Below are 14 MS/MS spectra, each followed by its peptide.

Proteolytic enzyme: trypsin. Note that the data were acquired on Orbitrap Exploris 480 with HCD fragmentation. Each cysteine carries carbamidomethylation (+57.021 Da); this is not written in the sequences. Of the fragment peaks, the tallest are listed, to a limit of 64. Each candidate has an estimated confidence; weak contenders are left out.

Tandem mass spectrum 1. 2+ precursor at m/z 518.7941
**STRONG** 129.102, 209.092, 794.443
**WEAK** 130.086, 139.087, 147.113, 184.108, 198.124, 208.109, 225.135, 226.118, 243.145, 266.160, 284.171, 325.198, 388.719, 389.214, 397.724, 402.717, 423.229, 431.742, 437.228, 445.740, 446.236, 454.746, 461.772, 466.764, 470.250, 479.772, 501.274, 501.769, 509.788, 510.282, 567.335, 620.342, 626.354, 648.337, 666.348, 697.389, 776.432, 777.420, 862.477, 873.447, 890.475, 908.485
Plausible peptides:
- NKPARWHK 0.99
PTMs: none
Matched intensity: 69%
Fragment ions: 129.102 -> y1-H2O, 130.086 -> y1-NH3, 147.113 -> y1, 225.135 -> b2-H2O, 226.118 -> b2-NH3, 243.145 -> b2, 266.160 -> y2-H2O, 284.171 -> y2, 325.198 -> int. PAR, 389.214 -> y6-NH3^2, 397.724 -> y6^2, 437.228 -> b7-NH3^2, 445.740 -> b7^2, 461.772 -> y7^2, 470.250 -> y3, 509.788 -> precursor-H2O^2, 510.282 -> precursor-NH3^2, 567.335 -> b5, 626.354 -> y4, 648.337 -> int. PARWH, 697.389 -> y5, 777.420 -> y6-NH3, 794.443 -> y6, 862.477 -> a7, 873.447 -> b7-NH3, 890.475 -> b7

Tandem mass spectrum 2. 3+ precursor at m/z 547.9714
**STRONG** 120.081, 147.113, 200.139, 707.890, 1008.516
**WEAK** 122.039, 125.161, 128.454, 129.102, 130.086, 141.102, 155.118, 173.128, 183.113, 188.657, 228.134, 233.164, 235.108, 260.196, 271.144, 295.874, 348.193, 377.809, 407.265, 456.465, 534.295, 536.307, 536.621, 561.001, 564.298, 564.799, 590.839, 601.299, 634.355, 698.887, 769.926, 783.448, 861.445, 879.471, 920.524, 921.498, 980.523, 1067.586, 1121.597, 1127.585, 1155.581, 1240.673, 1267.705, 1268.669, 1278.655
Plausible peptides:
- NIFSIFLRDEFIK 0.99
PTMs: none
Matched intensity: 63%
Fragment ions: 120.081 -> immonium F, 129.102 -> y1-H2O, 130.086 -> y1-NH3, 147.113 -> y1, 200.139 -> a2, 228.134 -> b2, 235.108 -> int. FS, 260.196 -> y2, 348.193 -> int. IFS, 407.265 -> y3, 534.295 -> y8^2, 536.307 -> y4, 590.839 -> y9^2, 634.355 -> y10^2, 698.887 -> y11-H2O^2, 707.890 -> y11^2, 920.524 -> y7, 1067.586 -> y8, 1267.705 -> y10

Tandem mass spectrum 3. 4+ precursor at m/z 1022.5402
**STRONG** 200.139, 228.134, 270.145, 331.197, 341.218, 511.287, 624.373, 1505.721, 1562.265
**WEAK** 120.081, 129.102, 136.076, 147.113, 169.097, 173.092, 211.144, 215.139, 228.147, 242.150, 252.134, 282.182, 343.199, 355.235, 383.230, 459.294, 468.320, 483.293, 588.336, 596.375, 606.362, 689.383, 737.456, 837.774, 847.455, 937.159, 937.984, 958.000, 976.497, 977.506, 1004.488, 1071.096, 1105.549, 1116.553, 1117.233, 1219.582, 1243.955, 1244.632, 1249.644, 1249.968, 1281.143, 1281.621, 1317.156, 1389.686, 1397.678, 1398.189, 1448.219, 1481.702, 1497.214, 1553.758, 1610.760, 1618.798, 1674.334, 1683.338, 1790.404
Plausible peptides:
- NLLPATLQLIDTYASFTRAYLLQNFNEEGTTEKPSK 0.90
PTMs: none
Matched intensity: 81%
Fragment ions: 120.081 -> immonium F, 129.102 -> y1-H2O, 136.076 -> immonium Y, 147.113 -> y1, 169.097 -> int. PA, 173.092 -> int. AT, 200.139 -> a2, 211.144 -> int. LP, 215.139 -> int. TL, 228.134 -> b2, 228.147 -> int. RA, 242.150 -> int. LQ, 252.134 -> int. PAT-H2O, 270.145 -> int. PAT, 282.182 -> int. LPA, 331.197 -> y3, 341.218 -> b3, 343.199 -> int. TLQ, 355.235 -> int. LQL, 383.230 -> int. LPAT, 459.294 -> y4, 468.320 -> int. LQLI, 511.287 -> int. PATLQ, 588.336 -> y5, 624.373 -> int. PATLQL, 689.383 -> y6, 847.455 -> y8, 976.497 -> y9, 977.506 -> y9 13C, 1105.549 -> y10, 1219.582 -> y11, 1249.644 -> y33^3, 1249.968 -> y33^3 13C, 1397.678 -> y24^2, 1398.189 -> y24^2 13C, 1448.219 -> y25^2, 1497.214 -> y26-NH3^2, 1505.721 -> y26^2, 1553.758 -> y27-NH3^2, 1562.265 -> y27^2, 1618.798 -> y28^2, 1674.334 -> y29-NH3^2

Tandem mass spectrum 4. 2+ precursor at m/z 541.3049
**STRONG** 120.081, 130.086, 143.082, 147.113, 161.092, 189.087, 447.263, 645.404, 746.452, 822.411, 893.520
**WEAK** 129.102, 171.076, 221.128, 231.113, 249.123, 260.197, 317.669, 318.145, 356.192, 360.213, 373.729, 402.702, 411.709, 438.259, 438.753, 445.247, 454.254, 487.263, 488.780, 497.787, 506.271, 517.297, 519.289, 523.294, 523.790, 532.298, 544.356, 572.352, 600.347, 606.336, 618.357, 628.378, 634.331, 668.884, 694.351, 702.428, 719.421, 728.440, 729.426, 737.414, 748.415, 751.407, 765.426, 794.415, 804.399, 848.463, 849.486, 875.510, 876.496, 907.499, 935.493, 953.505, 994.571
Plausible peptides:
- STFTTRQIK 0.99
PTMs: none
Matched intensity: 86%
Fragment ions: 120.081 -> immonium F, 129.102 -> y1-H2O, 130.086 -> y1-NH3, 147.113 -> y1, 161.092 -> a2, 171.076 -> b2-H2O, 189.087 -> b2, 221.128 -> int. TF-CO, 231.113 -> int. TF-H2O, 249.123 -> int. TF, 260.197 -> y2, 318.145 -> b3-H2O, 373.729 -> y6^2, 402.702 -> b7-H2O^2, 411.709 -> b7^2, 438.259 -> y7-H2O^2, 438.753 -> y7-NH3^2, 447.263 -> y7^2, 487.263 -> int. TTRQ, 488.780 -> y8-H2O^2, 497.787 -> y8^2, 506.271 -> int. FTTR, 532.298 -> precursor-H2O^2, 544.356 -> y4, 628.378 -> y5-NH3, 645.404 -> y5, 694.351 -> b6, 728.440 -> y6-H2O, 729.426 -> y6-NH3, 746.452 -> y6, 794.415 -> a7, 804.399 -> b7-H2O, 822.411 -> b7, 875.510 -> y7-H2O, 876.496 -> y7-NH3, 893.520 -> y7, 907.499 -> a8, 935.493 -> b8, 994.571 -> y8

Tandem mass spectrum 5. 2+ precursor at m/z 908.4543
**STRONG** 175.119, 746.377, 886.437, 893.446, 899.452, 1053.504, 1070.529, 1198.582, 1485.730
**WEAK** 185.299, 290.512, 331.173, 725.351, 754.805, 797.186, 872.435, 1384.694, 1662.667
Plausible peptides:
- SSRTSVQPTFTASQYR 0.90
PTMs: none
Matched intensity: 67%
Fragment ions: 175.119 -> y1, 331.173 -> b3, 725.351 -> y6, 746.377 -> b7, 872.435 -> y7, 899.452 -> precursor-H2O^2, 1053.504 -> y9-NH3, 1070.529 -> y9, 1198.582 -> y10, 1384.694 -> y12, 1485.730 -> y13

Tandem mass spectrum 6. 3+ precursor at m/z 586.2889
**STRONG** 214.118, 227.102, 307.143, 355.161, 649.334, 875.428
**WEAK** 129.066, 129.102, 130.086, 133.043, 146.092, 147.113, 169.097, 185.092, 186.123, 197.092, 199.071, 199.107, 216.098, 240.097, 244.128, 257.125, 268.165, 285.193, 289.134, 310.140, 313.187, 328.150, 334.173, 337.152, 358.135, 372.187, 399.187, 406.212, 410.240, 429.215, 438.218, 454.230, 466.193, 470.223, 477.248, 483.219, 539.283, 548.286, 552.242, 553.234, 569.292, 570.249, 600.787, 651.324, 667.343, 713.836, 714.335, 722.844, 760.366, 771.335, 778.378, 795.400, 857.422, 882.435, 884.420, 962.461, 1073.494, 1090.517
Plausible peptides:
- VNVPEQQSPETAAVCK 0.99
PTMs: only the fixed ones
Matched intensity: 89%
Fragment ions: 129.102 -> y1-H2O, 130.086 -> y1-NH3, 133.043 -> immonium C(cam), 147.113 -> y1, 185.092 -> int. SP, 186.123 -> a2, 197.092 -> b2-NH3, 199.107 -> int. PE-CO, 214.118 -> b2, 216.098 -> int. QS, 227.102 -> int. PE, 244.128 -> int. TAA, 257.125 -> int. QQ, 285.193 -> a3, 289.134 -> y2-H2O, 307.143 -> y2, 310.140 -> int. PET-H2O, 313.187 -> b3, 328.150 -> int. PET, 337.152 -> int. PEQ-H2O, 355.161 -> int. PEQ, 399.187 -> int. PETA, 406.212 -> y3, 410.240 -> b4, 429.215 -> y8-H2O^2, 438.218 -> y8^2, 454.230 -> int. VPEQ, 470.223 -> int. PETAA, 477.248 -> y4, 483.219 -> int. PEQQ, 539.283 -> b5, 548.286 -> y5, 569.292 -> int. PETAAV, 570.249 -> int. PEQQS, 600.787 -> y11-H2O^2, 649.334 -> y6, 667.343 -> b6, 713.836 -> y13-H2O^2, 714.335 -> y13-H2O^2 13C, 722.844 -> y13^2, 760.366 -> y7-H2O, 778.378 -> y7, 795.400 -> b7, 857.422 -> y8-H2O, 875.428 -> y8, 882.435 -> b8, 962.461 -> y9, 1073.494 -> y10-NH3, 1090.517 -> y10

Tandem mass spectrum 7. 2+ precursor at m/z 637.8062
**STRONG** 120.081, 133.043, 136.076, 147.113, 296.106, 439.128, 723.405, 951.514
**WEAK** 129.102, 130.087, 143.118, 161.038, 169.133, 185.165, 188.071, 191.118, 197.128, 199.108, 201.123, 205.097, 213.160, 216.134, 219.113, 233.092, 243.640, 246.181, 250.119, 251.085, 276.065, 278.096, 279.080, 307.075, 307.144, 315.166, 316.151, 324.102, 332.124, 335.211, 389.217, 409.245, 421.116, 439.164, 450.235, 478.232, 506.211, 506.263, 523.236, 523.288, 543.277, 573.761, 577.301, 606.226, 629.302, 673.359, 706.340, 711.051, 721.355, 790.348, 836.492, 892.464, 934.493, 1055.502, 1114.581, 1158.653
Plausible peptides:
- CYDISLNYVK 0.99
PTMs: only the fixed ones
Matched intensity: 59%
Fragment ions: 129.102 -> y1-H2O, 130.087 -> y1-NH3, 133.043 -> a1, 136.076 -> immonium Y, 147.113 -> y1, 201.123 -> int. IS, 246.181 -> y2, 296.106 -> a2, 315.166 -> int. SLN, 316.151 -> int. DIS, 324.102 -> b2, 409.245 -> y3, 421.116 -> b3-H2O, 439.128 -> b3, 478.232 -> int. SLNY, 506.263 -> y4-NH3, 523.288 -> y4, 723.405 -> y6, 836.492 -> y7, 934.493 -> y8-NH3, 951.514 -> y8, 1114.581 -> y9

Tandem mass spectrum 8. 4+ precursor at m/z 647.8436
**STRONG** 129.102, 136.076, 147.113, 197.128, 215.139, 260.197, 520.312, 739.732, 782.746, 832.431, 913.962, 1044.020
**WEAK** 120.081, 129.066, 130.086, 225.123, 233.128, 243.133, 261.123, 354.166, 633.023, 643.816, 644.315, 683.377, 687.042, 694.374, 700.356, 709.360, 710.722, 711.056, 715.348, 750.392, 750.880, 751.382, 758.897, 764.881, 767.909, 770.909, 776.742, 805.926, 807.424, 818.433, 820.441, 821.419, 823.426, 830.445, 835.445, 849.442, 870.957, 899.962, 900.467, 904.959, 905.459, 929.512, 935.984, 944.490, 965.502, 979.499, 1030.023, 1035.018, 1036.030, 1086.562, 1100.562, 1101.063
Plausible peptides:
- EIESAYGVRDRGNVIVFYPYLK 0.99
PTMs: none
Matched intensity: 53%
Fragment ions: 120.081 -> immonium F, 129.102 -> y1-H2O, 130.086 -> y1-NH3, 136.076 -> immonium Y, 147.113 -> y1, 215.139 -> a2, 225.123 -> b2-H2O, 233.128 -> int. YP-CO, 243.133 -> b2, 260.197 -> y2, 261.123 -> int. YP, 354.166 -> b3-H2O, 520.312 -> y4, 683.377 -> y5, 687.042 -> y17^3, 710.722 -> y18^3, 711.056 -> y18^3 13C, 715.348 -> b13-H2O^2, 739.732 -> y19^3, 764.881 -> b14-H2O^2, 782.746 -> y20^3, 820.441 -> y21^3, 821.419 -> b15-H2O^2, 830.445 -> y6, 870.957 -> b16-H2O^2, 929.512 -> y7, 944.490 -> b17-H2O^2, 1035.018 -> b18^2

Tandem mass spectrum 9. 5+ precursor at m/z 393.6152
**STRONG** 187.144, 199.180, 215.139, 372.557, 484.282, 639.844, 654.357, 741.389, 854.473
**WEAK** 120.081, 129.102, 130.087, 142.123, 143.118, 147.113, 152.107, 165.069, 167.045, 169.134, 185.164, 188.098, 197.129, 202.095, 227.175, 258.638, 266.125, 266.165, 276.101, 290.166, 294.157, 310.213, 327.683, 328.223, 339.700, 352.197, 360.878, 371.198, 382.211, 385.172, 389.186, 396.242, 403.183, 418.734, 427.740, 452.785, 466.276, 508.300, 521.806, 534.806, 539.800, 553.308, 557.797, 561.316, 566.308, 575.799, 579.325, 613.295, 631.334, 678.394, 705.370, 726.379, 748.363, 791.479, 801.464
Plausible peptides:
- HQHLAVFSERIDDRIK 0.99
PTMs: none
Matched intensity: 17%
Fragment ions: 120.081 -> immonium F, 129.102 -> y1-H2O, 130.087 -> y1-NH3, 147.113 -> y1, 202.095 -> b3^2, 258.638 -> b4^2, 266.125 -> b2, 266.165 -> y4^2, 294.157 -> b5^2, 385.172 -> b3-H2O, 403.183 -> b3, 557.797 -> y9-NH3^2, 566.308 -> y9^2, 631.334 -> y10-NH3^2, 639.844 -> y10^2

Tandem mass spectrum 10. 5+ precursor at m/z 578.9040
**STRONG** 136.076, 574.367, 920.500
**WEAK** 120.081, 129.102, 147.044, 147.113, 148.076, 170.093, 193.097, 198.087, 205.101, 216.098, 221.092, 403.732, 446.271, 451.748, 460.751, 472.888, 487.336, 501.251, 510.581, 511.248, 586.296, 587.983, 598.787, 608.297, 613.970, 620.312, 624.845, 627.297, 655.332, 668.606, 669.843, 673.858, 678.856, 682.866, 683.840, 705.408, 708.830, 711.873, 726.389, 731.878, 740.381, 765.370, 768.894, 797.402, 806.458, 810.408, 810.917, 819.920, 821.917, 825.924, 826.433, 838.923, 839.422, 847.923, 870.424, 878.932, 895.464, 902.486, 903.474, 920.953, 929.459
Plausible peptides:
- YGGTDVNTRTVHDLLNTINTMSARIK 0.90
PTMs: none
Matched intensity: 64%
Fragment ions: 129.102 -> y1-H2O, 136.076 -> immonium Y, 147.113 -> y1, 193.097 -> a2, 198.087 -> int. NT-H2O, 216.098 -> int. NT, 221.092 -> b2, 403.732 -> y7^2, 451.748 -> y8-H2O^2, 460.751 -> y8^2, 472.888 -> b13^3, 487.336 -> y4, 510.581 -> b14^3, 574.367 -> y5, 586.296 -> b16^3, 624.845 -> y11^2, 705.408 -> y6, 708.830 -> b13^2, 765.370 -> b14^2, 806.458 -> y7, 821.917 -> b15^2, 870.424 -> b16-NH3^2, 878.932 -> b16^2, 902.486 -> y8-H2O, 903.474 -> y8-NH3, 920.500 -> y8, 920.953 -> b17-NH3^2, 929.459 -> b17^2

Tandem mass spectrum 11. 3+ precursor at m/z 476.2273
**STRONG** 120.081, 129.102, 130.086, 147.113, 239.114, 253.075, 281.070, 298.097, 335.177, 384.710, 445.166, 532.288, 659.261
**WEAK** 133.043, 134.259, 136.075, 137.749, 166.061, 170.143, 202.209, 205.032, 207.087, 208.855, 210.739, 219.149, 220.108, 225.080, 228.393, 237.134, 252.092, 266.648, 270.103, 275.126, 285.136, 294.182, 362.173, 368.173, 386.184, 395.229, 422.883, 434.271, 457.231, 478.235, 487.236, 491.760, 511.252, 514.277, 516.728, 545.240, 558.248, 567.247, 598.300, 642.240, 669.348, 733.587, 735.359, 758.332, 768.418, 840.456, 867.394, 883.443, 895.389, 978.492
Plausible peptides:
- CHFVDVHHTFK 0.99
PTMs: only the fixed ones
Matched intensity: 74%
Fragment ions: 120.081 -> immonium F, 129.102 -> y1-H2O, 130.086 -> y1-NH3, 133.043 -> a1, 147.113 -> y1, 237.134 -> int. VH, 239.114 -> int. HT, 266.648 -> y4^2, 270.103 -> a2, 275.126 -> int. HH, 285.136 -> int. HF, 294.182 -> y2, 298.097 -> b2, 335.177 -> y5^2, 362.173 -> int. FVD, 368.173 -> int. HTF-H2O, 384.710 -> y6^2, 386.184 -> int. HTF, 395.229 -> y3, 422.883 -> y10^3, 445.166 -> b3, 491.760 -> y8^2, 514.277 -> y4-H2O, 516.728 -> b8^2, 532.288 -> y4, 558.248 -> b9-H2O^2, 567.247 -> b9^2, 659.261 -> b5, 669.348 -> y5, 758.332 -> b6, 768.418 -> y6, 867.394 -> a7, 883.443 -> y7, 895.389 -> b7

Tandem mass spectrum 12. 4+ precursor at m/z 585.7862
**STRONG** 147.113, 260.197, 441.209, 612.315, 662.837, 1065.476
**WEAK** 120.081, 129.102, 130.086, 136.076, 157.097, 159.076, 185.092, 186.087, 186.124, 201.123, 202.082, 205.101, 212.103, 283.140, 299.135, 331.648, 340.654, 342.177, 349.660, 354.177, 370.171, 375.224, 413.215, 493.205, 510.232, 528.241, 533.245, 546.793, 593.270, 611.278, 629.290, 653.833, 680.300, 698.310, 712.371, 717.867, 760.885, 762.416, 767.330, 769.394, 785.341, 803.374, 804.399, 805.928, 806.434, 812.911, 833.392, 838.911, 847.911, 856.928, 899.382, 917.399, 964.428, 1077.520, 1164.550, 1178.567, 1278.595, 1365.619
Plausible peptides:
- SPNAASTSSNVTMTRGAANFDIK 0.98
PTMs: none
Matched intensity: 72%
Fragment ions: 120.081 -> immonium F, 129.102 -> y1-H2O, 130.086 -> y1-NH3, 147.113 -> y1, 157.097 -> a2, 159.076 -> int. AS, 185.092 -> b2, 186.087 -> int. NA, 201.123 -> int. VT, 202.082 -> int. SN, 212.103 -> int. PN, 260.197 -> y2, 283.140 -> int. PNA, 299.135 -> b3, 342.177 -> a4, 354.177 -> int. PNAA, 370.171 -> b4, 375.224 -> y3, 413.215 -> a5, 441.209 -> b5, 510.232 -> b6-H2O, 528.241 -> b6, 546.793 -> y10^2, 611.278 -> b7-H2O, 612.315 -> y11^2, 629.290 -> b7, 653.833 -> y12-H2O^2, 662.837 -> y12^2, 698.310 -> b8-H2O, 712.371 -> y13^2, 760.885 -> y14-NH3^2, 769.394 -> y14^2, 785.341 -> b9-H2O, 804.399 -> y15-NH3^2, 812.911 -> y15^2, 847.911 -> y16-NH3^2, 899.382 -> b10-H2O, 917.399 -> b10

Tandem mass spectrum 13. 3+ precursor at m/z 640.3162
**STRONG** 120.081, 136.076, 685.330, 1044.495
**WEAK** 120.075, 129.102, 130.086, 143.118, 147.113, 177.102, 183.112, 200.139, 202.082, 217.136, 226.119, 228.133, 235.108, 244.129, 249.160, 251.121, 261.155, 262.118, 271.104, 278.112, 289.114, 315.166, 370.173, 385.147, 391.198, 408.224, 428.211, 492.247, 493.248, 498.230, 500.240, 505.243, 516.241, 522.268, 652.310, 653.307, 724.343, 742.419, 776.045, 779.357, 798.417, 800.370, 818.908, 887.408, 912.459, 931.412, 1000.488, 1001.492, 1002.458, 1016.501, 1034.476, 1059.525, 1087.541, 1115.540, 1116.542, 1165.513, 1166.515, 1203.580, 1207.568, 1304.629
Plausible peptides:
- INSNSVTSGFNIYNFNK 0.99
PTMs: none
Matched intensity: 66%
Fragment ions: 120.081 -> immonium F, 129.102 -> y1-H2O, 130.086 -> y1-NH3, 136.076 -> immonium Y, 147.113 -> y1, 200.139 -> a2, 202.082 -> int. NS, 228.133 -> b2, 244.129 -> y2-NH3, 261.155 -> y2, 262.118 -> int. FN, 271.104 -> int. SNS-H2O, 278.112 -> int. YN, 289.114 -> int. SNS, 315.166 -> b3, 391.198 -> y3-NH3, 408.224 -> y3, 498.230 -> b5-H2O, 505.243 -> y4-NH3, 516.241 -> b5, 522.268 -> y4, 685.330 -> y5, 798.417 -> y6, 912.459 -> y7, 1059.525 -> y8, 1116.542 -> y9, 1203.580 -> y10, 1304.629 -> y11

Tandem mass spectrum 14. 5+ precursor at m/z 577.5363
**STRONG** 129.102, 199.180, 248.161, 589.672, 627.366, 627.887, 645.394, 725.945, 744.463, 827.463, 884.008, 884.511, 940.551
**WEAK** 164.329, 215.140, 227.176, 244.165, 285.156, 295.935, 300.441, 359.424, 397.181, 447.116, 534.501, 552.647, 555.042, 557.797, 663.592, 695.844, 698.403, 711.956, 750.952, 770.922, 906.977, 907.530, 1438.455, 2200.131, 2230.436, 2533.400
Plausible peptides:
- LITSAHWKVYLAARGVLPYVGNLITK 0.90
PTMs: none
Matched intensity: 54%
Fragment ions: 129.102 -> y1-H2O, 199.180 -> a2, 215.140 -> int. IT, 227.176 -> b2, 248.161 -> y2, 285.156 -> int. GNL, 397.181 -> int. TSAH, 589.672 -> b16^3, 627.366 -> b17^3, 645.394 -> y6, 744.463 -> y7, 750.952 -> y14^2, 884.008 -> b16^2, 884.511 -> b16^2 13C, 907.530 -> y8, 940.551 -> b17^2